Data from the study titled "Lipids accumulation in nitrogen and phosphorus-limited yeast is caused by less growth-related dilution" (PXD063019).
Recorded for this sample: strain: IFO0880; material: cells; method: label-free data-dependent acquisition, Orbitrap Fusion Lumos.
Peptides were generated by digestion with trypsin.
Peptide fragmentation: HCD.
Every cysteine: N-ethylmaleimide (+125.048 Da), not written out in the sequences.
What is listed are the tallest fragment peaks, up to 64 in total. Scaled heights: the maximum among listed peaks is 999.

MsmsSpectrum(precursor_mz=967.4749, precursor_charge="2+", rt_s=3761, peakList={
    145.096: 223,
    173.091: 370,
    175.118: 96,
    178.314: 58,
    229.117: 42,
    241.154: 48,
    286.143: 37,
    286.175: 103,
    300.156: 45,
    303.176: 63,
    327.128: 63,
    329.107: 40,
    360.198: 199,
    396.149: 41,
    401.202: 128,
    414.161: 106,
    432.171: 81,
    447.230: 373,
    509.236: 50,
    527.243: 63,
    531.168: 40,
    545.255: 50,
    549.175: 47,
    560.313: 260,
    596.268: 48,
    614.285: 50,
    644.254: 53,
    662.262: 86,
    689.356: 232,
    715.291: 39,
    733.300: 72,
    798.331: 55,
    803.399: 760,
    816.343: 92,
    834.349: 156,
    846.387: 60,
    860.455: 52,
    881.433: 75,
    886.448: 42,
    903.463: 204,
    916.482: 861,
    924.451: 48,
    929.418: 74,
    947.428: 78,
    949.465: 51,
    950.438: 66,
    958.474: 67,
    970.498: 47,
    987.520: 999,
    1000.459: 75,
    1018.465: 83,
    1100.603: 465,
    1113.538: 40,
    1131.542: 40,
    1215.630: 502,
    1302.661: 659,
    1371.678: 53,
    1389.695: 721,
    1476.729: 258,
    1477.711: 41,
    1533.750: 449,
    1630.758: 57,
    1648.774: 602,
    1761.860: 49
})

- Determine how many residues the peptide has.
  20 residues.

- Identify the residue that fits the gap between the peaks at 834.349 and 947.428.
  The spacing of 113.079 matches leucine or isoleucine (L/I), whose residue mass is 113.084.

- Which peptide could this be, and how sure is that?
  TAIDGSSSDLALNELSGGAR, probability 0.99

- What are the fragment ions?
  987.520 y10 | 916.482 y9 | 803.399 y8 | 1389.695 y14 | 1302.661 y13 | 1648.774 y17 | 1215.630 y12 | 1100.603 y11 | 1533.750 y16 | 447.230 y5 | 173.091 b2 | 560.313 y6 | 1476.729 y15 | 689.356 y7 | 145.096 a2 | 360.198 y4 | 834.349 b9 | 401.202 b4 | 286.175 b3 | 175.118 y1 | 816.343 b9-H2O | 1018.465 b11 | 947.428 b10 | 881.433 y18²⁺ | 1000.459 b11-H2O | 929.418 b10-H2O | 958.474 prec-H2O²⁺ | 303.176 y3 | 527.243 b6-H2O | 1630.758 y17-H2O | 1371.678 y14-H2O | 545.255 b6 | 1761.860 y18 | 970.498 y10-NH3 | 300.156 int AID | 229.117 int ID | 1113.538 b12-H2O | 1131.542 b12

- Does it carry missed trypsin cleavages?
  There are none.

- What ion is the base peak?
  Identity of m/z 987.520: y10 - the last 10 residues (ALNELSGGAR), charge 1+.